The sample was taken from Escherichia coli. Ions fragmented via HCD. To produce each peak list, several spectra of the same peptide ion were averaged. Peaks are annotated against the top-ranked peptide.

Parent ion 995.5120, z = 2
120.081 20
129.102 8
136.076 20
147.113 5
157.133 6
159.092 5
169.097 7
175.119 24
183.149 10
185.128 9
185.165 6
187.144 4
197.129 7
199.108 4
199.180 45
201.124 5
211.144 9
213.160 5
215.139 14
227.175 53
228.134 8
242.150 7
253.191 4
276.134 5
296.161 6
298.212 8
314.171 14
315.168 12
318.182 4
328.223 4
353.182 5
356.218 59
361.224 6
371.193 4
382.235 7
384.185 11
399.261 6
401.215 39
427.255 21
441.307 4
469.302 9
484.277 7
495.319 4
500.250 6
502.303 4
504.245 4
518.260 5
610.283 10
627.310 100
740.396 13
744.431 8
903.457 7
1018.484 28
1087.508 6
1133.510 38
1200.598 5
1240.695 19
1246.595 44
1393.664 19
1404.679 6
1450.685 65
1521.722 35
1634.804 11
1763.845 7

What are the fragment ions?
175.119 y_1+ +R, 401.215 y_3+ +PE, 627.310 y_5+ +PE, 740.396 y_6+ +I, 903.457 y_7+ +Y, 1018.484 y_8+ +S(+27.99), 1133.510 y_9+ +D, 1246.595 y_10+ +L, 1393.664 y_11+ +F, 1450.685 y_12+ +G, 1521.722 y_13+ +A, 1634.804 y_14+ +L, 1763.845 y_15+ +E, 227.175 b_2+ +IL, 356.218 b_3+ +E, 469.302 b_4+ +L, 744.431 b_7+ +AGF, 384.185 y_3-NH3+, 610.283 y_5-NH3+, 199.180 a_2+, 328.223 a_3+, 441.307 a_4+, 157.133 int(LA-CO), 183.149 int(IP-CO), 185.128 int(LA), 211.144 int(IP), 242.150 int(LAG), 276.134 int(AGF), 296.161 int(ELA-H2O), 314.171 int(ELA), 318.182 int(GFL), 371.193 int(ELAG), 427.255 int(LELA), 120.081 imm. F, 136.076 imm. Y

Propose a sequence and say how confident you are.
1) ILELAGFLDS(+27.99)YIPEPER 99%

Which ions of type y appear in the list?
y1, y3, y5, y6, y7, y8, y9, y10, y11, y12, y13, y14 and y15.